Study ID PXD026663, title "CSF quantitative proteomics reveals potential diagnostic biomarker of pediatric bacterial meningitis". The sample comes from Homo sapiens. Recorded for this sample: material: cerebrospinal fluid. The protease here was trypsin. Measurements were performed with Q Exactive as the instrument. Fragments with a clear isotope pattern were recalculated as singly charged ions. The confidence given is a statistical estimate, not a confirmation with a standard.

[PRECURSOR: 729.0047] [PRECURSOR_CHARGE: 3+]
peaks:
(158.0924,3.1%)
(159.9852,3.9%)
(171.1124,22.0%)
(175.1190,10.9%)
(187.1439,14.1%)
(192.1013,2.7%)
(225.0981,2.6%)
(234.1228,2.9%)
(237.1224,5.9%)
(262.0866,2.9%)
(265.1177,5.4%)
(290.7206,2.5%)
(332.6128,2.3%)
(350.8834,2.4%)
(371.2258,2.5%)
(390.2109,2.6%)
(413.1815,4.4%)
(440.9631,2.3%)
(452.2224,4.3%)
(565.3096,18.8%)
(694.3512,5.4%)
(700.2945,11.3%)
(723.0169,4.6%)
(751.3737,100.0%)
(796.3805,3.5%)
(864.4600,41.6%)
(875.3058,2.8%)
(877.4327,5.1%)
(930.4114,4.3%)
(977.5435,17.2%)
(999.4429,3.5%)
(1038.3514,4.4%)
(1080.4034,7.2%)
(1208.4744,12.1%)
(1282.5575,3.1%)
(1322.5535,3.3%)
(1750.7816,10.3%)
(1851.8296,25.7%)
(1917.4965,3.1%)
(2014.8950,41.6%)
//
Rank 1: AVYTC[+57.0215]NEGYQLLGEINYR with a sodium ion in place of a proton (+21.982 Da) (unlocalised) (probable)
From protein: Complement factor H (CFH, P08603)
Organism: Homo sapiens
Fragment matches:
ion	m/z
y1-NH3	158.0924
b2	171.1124
y1	175.1190
YT-CO internal	237.1224
TC[+57.0215] internal	262.0866
YT internal	265.1177
y3	452.2224
y4	565.3096
y5	694.3512
y6	751.3737
y7	864.4600
y8	977.5435
y16-NH3++	999.4429
b9	1080.4034
b10	1208.4744
y14	1750.7816
y15	1851.8296
y16	2014.8950